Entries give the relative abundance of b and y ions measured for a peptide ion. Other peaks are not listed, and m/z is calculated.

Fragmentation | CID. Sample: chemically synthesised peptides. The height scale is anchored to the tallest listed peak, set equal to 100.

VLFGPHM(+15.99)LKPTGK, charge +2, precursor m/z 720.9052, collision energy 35
<peaks>
204.134 | 1 = y2
213.160 | 2 = b2
305.182 | 3 = y3
322.211 | 1 = y6++
326.184 | 1 = b6++
360.228 | 5 = b3
402.235 | 50 = y4
417.250 | 3 = b4
464.258 | 5 = y8++
512.784 | 11 = y9++
514.302 | 1 = b5
520.292 | 1 = b9++
530.330 | 12 = y5
541.295 | 37 = y10++
568.818 | 1 = b10++
614.829 | 100 = y11++
619.342 | 6 = b11++
643.414 | 7 = y6
647.852 | 8 = b12++
651.361 | 10 = b6
671.371 | 16 = y12++
790.449 | 9 = y7
798.397 | 7 = b7
911.481 | 21 = b8
927.508 | 5 = y8
1024.561 | 15 = y9
1039.576 | 67 = b9
1081.582 | 13 = y10
1136.629 | 1 = b10
1228.651 | 11 = y11
1237.676 | 4 = b11
1294.698 | 2 = b12
1341.735 | 1 = y12
</peaks>

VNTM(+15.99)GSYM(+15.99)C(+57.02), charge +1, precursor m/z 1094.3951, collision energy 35
<peaks>
315.166 | 2 = b3
326.084 | 1 = y2
462.202 | 5 = b4
489.147 | 11 = y3
576.179 | 5 = y4
606.255 | 12 = b6
633.201 | 32 = y5
769.319 | 44 = b7
780.236 | 32 = y6
881.284 | 100 = y7
916.354 | 42 = b8
995.327 | 14 = y8
</peaks>

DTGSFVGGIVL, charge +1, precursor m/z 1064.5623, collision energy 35
<peaks>
361.135 | 1 = b4
401.276 | 1 = y4
458.297 | 1 = y5
508.204 | 1 = b5
557.366 | 3 = y6
607.272 | 9 = b6
664.294 | 4 = b7
704.434 | 3 = y7
721.315 | 5 = b8
791.466 | 2 = y8
834.399 | 81 = b9
848.488 | 6 = y9
933.468 | 100 = b10
949.535 | 2 = y10
</peaks>

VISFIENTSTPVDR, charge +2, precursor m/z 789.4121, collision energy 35
<peaks>
290.146 | 6 = y2
300.192 | 2 = b3
388.201 | 1 = y7++
389.214 | 2 = y3
445.222 | 1 = y8++
447.260 | 6 = b4
486.267 | 100 = y4
509.744 | 1 = y9++
560.344 | 9 = b5
566.286 | 1 = y10++
587.315 | 36 = y5
639.820 | 5 = y11++
674.347 | 39 = y6
683.336 | 13 = y12++
689.387 | 10 = b6
775.394 | 10 = y7
803.430 | 4 = b7
889.437 | 13 = y8
904.477 | 13 = b8
991.509 | 13 = b9
1018.480 | 22 = y9
1092.557 | 29 = b10
1131.564 | 8 = y10
1189.610 | 1 = b11
1278.632 | 4 = y11
1288.678 | 6 = b12
1365.664 | 8 = y12
1403.705 | 3 = b13
</peaks>

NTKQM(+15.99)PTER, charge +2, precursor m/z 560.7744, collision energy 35
<peaks>
175.119 | 4 = y1
216.098 | 3 = b2
304.162 | 2 = y2
310.147 | 5 = b5++
344.193 | 7 = b3
389.182 | 5 = y6++
405.209 | 3 = y3
409.197 | 3 = b7++
453.229 | 100 = y7++
472.251 | 16 = b4
473.719 | 4 = b8++
502.262 | 33 = y4
503.753 | 74 = y8++
619.287 | 10 = b5
649.297 | 42 = y5
716.340 | 2 = b6
777.356 | 51 = y6
905.451 | 21 = y7
946.430 | 7 = b8
1006.499 | 14 = y8
</peaks>

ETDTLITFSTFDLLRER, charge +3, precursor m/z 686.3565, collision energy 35
<peaks>
231.098 | 1 = b2
287.177 | 1 = y4++
304.162 | 1 = y2
343.719 | 2 = y5++
346.124 | 1 = b3
401.233 | 1 = y6++
447.172 | 1 = b4
460.263 | 1 = y3
474.767 | 1 = y7++
525.291 | 6 = y8++
560.256 | 1 = b5
568.807 | 7 = y9++
573.347 | 1 = y4
642.341 | 7 = y10++
673.340 | 1 = b6
692.865 | 23 = y11++
749.407 | 100 = y12++
774.388 | 1 = b7
801.458 | 1 = y6
805.949 | 27 = y13++
856.473 | 4 = y14++
921.456 | 1 = b8
941.975 | 1 = b16++
948.526 | 1 = y7
964.510 | 1 = y16++
1008.488 | 1 = b9
1049.574 | 1 = y8
1136.606 | 1 = y9
1371.631 | 1 = b12
1484.716 | 1 = b13
</peaks>